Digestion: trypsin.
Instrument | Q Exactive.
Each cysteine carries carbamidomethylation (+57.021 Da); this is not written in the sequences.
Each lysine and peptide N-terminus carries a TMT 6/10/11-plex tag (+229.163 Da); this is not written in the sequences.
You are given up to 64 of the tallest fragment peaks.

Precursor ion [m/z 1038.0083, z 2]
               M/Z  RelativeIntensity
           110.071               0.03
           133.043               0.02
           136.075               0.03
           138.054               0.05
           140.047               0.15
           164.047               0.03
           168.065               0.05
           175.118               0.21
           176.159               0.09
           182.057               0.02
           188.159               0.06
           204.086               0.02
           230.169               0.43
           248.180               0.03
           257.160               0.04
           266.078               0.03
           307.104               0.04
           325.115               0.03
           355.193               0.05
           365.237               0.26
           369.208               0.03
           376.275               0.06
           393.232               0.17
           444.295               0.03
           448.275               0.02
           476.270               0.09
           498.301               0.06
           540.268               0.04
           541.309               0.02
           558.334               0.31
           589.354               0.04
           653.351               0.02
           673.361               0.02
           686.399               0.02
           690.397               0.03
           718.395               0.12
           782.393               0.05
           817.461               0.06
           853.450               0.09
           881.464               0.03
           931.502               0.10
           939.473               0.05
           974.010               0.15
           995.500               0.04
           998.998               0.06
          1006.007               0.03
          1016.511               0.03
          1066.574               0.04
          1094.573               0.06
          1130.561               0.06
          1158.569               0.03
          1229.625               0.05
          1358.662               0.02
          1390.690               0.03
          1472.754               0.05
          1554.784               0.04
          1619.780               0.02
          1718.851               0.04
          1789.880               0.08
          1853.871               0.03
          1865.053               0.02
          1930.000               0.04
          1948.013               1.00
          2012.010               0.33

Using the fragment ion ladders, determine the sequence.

Precursor (2+) at m/z 1038.0083: neutral mass 2074.002 Da.

y ladder (C-terminus first), start = water + proton (19.018):
y1 175.118: +156.100 = R
y(n) 444.295: +269.177 = tentatively L/I + R, order unknown
y(n) 558.334: +114.039 = N
y(n) 673.361: +115.027 = D
Delta (MH+ - last y): 1401.65 = an unread stretch

The b ladder begins at 1.007 (a proton) and is read from the N-terminus:
b1 393.232: +392.225 = Y with the terminal +229.16
b2 540.268: +147.036 = M(+15.99)
b3 653.351: +113.083 = L/I
b4 782.393: +129.042 = E
b5 881.464: +99.071 = V
b6 995.500: +114.036 = N
b7 1158.569: +163.069 = Y

Between the cleavages of b 1158.569 and y 673.361, by the precursor mass: 244.09 = tentatively D + E, or M(+15.99) + P, order unknown

Reading, N- to C-terminus: YM(ox)LEVNY[244.09]DN[269.177]R (unresolved stretches are given as masses). Each L may be isoleucine.

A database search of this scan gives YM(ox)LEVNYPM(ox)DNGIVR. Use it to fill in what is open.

- PM(ox): calculated 244.088, observed 244.09
- GIV: calculated 269.174, observed 269.177
Total: 2074.007 Da calculated, 2074.002 Da from the precursor.

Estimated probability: 0.99
Fragment matches:
| m/z | ion |
|---|---|
| 136.075 | immonium Y |
| 175.118 | y1 |
| 230.169 | whole tag |
| 257.160 | y2-NH3 |
| 365.237 | a1 |
| 393.232 | b1 |
| 444.295 | y4 |
| 476.270 | b2-CH4SO |
| 540.268 | b2 |
| 541.309 | y5-NH3 |
| 558.334 | y5 |
| 589.354 | b3-CH4SO |
| 653.351 | b3 |
| 673.361 | y6 |
| 718.395 | b4-CH4SO |
| 782.393 | b4 |
| 817.461 | b5-CH4SO |
| 853.450 | y8-CH4SO |
| 881.464 | b5 |
| 931.502 | b6-CH4SO |
| 995.500 | b6 |
| 1006.007 | precursor-CH4SO^2+ |
| 1016.511 | y9-CH4SO |
| 1094.573 | b7-CH4SO |
| 1130.561 | y10-CH4SO |
| 1158.569 | b7 |
| 1229.625 | y11-CH4SO |
| 1358.662 | y12-CH4SO |